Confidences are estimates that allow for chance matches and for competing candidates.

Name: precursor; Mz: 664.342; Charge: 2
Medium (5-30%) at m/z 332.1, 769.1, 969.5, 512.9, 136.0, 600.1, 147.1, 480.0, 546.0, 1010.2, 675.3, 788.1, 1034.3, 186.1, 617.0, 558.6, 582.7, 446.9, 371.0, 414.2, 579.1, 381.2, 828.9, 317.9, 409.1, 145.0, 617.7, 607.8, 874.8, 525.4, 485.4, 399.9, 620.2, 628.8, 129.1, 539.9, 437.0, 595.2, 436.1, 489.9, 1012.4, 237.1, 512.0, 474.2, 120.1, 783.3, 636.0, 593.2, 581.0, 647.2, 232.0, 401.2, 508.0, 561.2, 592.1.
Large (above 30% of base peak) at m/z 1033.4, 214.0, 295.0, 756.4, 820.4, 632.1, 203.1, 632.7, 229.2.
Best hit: FM[Oxidation]NVLM[Oxidation]LDGKK
Match probability: 98%
Modified residues: oxidation on M2 and oxidation on M6
Molecular formula: C58H98N14O17S2
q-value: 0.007
From protein: Small ribosomal subunit protein uS7 (rpsG, Q0K610)
Location: 26-36
Organism: Cupriavidus necator
Measured neutral mass: 1326.669 Da
Order taken from the database: F1-M2, L5-D8, G9-K10
Peak identities:
147.1 → y1
332.1 → y3
820.4 → y7
1033.4 → y9
295.0 → b2
409.1 → b3
508.0 → b4
381.2 → a3
1034.3 → y9 M+1

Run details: Sample organism: Cupriavidus necator H16. Sample conditions: strain: H16 (ATCC 17699); material: cell pellet; medium: defined minimal medium DSM 55 modified. Protease: trypsin. Instrument for these spectra: Orbitrap Fusion Lumos. Fragment tolerance: 0.5 m/z.